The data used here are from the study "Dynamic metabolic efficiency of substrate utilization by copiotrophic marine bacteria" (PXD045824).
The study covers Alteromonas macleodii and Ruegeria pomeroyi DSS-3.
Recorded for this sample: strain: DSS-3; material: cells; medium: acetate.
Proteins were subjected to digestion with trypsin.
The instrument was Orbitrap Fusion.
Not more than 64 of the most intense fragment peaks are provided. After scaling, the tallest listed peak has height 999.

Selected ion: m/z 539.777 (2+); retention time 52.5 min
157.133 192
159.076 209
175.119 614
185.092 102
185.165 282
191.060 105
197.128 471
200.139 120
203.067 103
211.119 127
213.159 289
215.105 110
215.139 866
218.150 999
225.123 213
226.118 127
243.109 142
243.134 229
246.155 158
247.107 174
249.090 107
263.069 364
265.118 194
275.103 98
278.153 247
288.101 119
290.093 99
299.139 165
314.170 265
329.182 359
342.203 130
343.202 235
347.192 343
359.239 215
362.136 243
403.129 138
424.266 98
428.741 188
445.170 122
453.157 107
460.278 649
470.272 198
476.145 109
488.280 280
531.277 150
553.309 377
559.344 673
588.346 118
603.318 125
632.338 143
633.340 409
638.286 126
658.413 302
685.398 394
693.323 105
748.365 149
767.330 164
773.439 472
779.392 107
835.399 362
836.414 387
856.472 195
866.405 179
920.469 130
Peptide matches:
* GTM[Oxidation]DVVLEAK, 0.99
PTMs: oxidation on M3 | Chemical formula: C45H79N11O17S | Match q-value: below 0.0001 | Species: Ruegeria pomeroyi | Neutral mass: 1077.539 Da | Order not fixed by the main ion series: G1-T2, A9-K10
Peaks accounted for: 218.150 (y2+), 559.344 (y5+), 460.278 (y4+), 773.439 (y7+), 329.182 (y3-H2O+), 347.192 (y3+), 658.413 (y6+), 314.170 (internal-DVV), 362.136 (internal-M[Oxidation]DV), 159.076 (b2+), 856.472 (y8-CH4SO+), 403.129 (b4-H2O+), 342.203 (internal-VLE), 920.469 (y8+), 200.139 (y2-H2O+), 288.101 (b3-H2O+)